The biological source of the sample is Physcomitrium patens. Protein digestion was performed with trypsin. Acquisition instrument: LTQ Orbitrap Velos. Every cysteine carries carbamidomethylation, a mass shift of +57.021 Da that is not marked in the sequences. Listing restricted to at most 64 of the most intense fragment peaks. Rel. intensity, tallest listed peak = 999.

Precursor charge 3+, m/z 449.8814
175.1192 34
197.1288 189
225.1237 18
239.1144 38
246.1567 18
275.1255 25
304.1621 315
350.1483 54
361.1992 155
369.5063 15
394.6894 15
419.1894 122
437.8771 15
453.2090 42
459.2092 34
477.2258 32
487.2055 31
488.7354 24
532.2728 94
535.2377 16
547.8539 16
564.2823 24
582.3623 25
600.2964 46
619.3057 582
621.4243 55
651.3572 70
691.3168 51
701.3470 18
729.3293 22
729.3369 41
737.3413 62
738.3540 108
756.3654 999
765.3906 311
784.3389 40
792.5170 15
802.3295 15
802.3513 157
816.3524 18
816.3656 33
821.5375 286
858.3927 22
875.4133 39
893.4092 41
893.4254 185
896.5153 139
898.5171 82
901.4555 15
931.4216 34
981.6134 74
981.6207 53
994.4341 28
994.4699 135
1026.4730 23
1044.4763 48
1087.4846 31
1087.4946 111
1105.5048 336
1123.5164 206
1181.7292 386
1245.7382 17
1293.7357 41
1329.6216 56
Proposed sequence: (pyro)-QIETHHSLDER
Chance of being right: 0.99
Modified residues: cyclisation to pyroglutamate on the N-terminus
Formula: C56H86N18O21
Theoretical neutral mass: 1346.6215 Da
Order not fixed by the main ion series: Q1-I2
Fragment ions:
ion	m/z
y1	175.12
a2	197.13
b2	225.12
internal-TH	239.11
internal-HH	275.13
y2	304.16
y3	419.19
internal-HSLD	453.21
y8-H2O++	488.74
y4	532.27
y5	619.31
b6	729.33
y6-H2O	738.35
y6	756.37
b7	816.37
y7-H2O	875.41
y7	893.43
y8	994.47
b9-H2O	1026.47
b9	1044.48
y9-H2O	1105.50
y9	1123.52